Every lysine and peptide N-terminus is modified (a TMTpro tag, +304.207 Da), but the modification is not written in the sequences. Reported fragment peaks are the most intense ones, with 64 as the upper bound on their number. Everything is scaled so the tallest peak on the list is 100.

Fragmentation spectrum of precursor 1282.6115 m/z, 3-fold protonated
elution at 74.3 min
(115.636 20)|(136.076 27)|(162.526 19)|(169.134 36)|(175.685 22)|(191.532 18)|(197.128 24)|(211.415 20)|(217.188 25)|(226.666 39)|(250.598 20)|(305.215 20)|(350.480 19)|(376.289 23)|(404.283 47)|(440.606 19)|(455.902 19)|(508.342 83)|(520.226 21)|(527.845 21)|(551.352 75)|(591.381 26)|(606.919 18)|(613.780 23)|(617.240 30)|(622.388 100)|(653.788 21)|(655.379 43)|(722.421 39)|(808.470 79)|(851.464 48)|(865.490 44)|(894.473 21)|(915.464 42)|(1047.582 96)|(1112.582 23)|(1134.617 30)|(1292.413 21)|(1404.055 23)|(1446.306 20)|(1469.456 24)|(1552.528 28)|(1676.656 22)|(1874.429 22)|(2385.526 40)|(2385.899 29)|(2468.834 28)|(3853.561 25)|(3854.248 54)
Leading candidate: VFAWGM[Oxidation]GTNYQLGTGQDEDAWSPVEMM[Oxidation]GK (0.85)
Modified residues: oxidation on M6 and oxidation on M27
Molecular formula: C157[13C]14H255N37[15N]4O53S3
Precursor mass error: +2.5 ppm
Intensity explained: 50%
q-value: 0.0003
Residues whose order the peaks leave open: M6-V24, E25-M26, G28-K29
Peaks accounted for: 622.388 (b3) | 1047.582 (y7-CH4SO) | 508.342 (y2) | 808.470 (b4) | 551.352 (b2) | 851.464 (y5-CH4SO) | 404.283 (b1) | 865.490 (b5) | 655.379 (y3) | 915.464 (y5) | 722.421 (y4-CH4SO) | 1134.617 (y8-CH4SO) | 136.076 (imm. Y) | 591.381 (y3-CH4SO) | 376.289 (a1) | 305.215 (intact tag)

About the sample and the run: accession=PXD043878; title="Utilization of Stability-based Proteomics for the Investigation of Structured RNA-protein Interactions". Sample organism: Homo sapiens. The sample: strain: LNCaP; material: nuclear lysate. Protein digestion was performed with trypsin. How were the spectra acquired? On Orbitrap Exploris 480, using HCD.